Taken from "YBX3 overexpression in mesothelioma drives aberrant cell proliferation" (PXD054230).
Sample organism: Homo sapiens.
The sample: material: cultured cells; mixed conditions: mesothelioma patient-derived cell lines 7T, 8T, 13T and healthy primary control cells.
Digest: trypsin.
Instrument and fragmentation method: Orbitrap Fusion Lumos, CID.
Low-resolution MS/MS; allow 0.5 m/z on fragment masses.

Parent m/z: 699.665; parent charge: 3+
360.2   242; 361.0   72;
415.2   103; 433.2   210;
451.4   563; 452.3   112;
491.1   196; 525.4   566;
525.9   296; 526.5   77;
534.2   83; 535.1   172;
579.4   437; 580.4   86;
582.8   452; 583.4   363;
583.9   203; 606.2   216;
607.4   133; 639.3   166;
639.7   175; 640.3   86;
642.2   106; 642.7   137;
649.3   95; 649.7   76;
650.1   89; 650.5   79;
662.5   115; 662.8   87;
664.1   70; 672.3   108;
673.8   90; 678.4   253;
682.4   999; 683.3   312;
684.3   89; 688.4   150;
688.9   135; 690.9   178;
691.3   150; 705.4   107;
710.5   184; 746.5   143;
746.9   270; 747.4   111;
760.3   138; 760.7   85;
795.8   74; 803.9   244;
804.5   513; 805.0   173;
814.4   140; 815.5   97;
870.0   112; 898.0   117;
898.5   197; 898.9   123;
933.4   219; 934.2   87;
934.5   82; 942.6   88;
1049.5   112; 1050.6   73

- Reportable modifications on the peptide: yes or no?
  Yes, report acetylation on the N-terminus and a TMTpro tag on K15.

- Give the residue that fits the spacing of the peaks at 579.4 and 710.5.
  The step is 131.1; methionine (M) has residue mass 131.0 and matches it.

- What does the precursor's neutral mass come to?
  M = (m/z − 1.00728) × 3 = 2095.973 Da.

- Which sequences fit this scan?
    (+42.01)-MEGMDVDLDPELMQK(+304.21) (99%)

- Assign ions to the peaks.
  y1: 451.4
y2: 579.4
y3: 710.5
y6: 1049.5
y7++: 582.8
y10++: 746.5
y11++: 803.9
y13++: 898.0
b3: 360.2
b4: 491.1
b5: 606.2
b6: 705.4
b8: 933.4
b3 13C: 361.0
y1 13C: 452.3
y2 13C: 580.4
b8 13C: 934.2
y6 13C: 1050.6

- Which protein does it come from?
  Protein ILRUN (ILRUN, Q9H6K1), residues 1 to 15.

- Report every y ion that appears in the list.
  y1, y2, y3, y6, y7, y10, y11 and y13.